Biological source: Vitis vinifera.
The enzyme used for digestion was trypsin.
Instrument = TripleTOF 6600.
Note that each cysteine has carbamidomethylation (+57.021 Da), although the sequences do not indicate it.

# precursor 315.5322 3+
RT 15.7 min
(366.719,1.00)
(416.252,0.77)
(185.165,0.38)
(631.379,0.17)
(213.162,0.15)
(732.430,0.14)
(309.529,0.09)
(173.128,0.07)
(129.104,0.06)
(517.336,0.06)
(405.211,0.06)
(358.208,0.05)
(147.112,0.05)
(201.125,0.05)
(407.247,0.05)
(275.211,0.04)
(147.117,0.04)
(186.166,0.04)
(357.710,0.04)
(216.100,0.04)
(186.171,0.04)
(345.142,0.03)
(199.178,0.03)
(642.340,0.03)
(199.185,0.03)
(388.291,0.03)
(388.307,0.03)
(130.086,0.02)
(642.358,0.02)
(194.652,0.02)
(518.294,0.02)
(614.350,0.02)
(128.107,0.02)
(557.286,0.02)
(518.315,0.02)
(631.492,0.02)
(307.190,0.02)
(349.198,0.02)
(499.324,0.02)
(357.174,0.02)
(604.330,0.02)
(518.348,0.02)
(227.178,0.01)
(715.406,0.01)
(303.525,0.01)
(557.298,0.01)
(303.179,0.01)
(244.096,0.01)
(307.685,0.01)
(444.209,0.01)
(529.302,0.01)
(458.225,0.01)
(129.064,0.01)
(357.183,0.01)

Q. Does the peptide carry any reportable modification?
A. No modification to report.

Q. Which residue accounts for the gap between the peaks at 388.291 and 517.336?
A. The interval measures 129.045 and matches glutamate (E), residue mass 129.043.

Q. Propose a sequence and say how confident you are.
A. IVTNELKK 99%

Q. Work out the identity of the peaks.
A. 366.719 [y6^2], 416.252 [y7^2], 185.165 [a2], 631.379 [y5], 213.162 [b2], 732.430 [y6], 309.529 [parent-H2O^3], 173.128 [int(VT-CO)], 129.104 [y1-H2O], 517.336 [y4], 358.208 [y6-NH3^2], 147.112 [y1], 201.125 [int(VT)], 407.247 [y7-H2O^2], 275.211 [y2], 186.166 [a2 M+1], 357.710 [y6-H2O^2], 216.100 [int(TN)], 186.171 [a2 M+1], 345.142 [int(TNE)], 388.291 [y3], 130.086 [y1-NH3], 194.652 [y3^2], 614.350 [y5-NH3], 307.190 [y5-H2O^2], 499.324 [y4-H2O], 518.348 [y4 M+1], 715.406 [y6-NH3], 557.298 [b5], 244.096 [int(NE)], 307.685 [y5-NH3^2], 444.209 [int(VTNE)], 529.302 [a5], 458.225 [int(TNEL)], 357.183 [int(NEL)]

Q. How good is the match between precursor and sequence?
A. The calculated m/z is 315.5307, so the error is +4.8 ppm.

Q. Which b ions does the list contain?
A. b2 and b5.